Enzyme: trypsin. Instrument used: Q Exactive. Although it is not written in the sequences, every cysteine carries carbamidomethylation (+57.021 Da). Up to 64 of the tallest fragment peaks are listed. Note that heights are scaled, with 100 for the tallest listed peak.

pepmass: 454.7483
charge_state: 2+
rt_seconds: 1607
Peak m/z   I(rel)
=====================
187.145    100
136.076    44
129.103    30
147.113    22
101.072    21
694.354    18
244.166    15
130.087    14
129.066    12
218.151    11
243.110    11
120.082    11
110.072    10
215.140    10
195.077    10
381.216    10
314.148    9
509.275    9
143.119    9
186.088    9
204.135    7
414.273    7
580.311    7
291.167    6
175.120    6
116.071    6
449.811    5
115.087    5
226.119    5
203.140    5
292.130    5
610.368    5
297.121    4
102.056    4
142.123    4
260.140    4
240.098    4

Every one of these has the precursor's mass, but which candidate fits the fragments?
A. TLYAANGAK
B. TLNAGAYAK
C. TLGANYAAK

The answer is TLNAGAYAK, option B. Matching b and y ions: 4 for A, 7 for B and 4 for C.

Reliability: 99%
Labelled peaks:
101.072  AG-CO internal
129.066  AG internal
129.103  y1-H2O
130.087  y1-NH3
136.076  imm. Y
147.113  y1
186.088  NA internal
187.145  a2
215.140  b2
218.151  y2
243.110  NAG internal
292.130  GAY internal
314.148  NAGA internal
381.216  y3
509.275  y5
580.311  y6
694.354  y7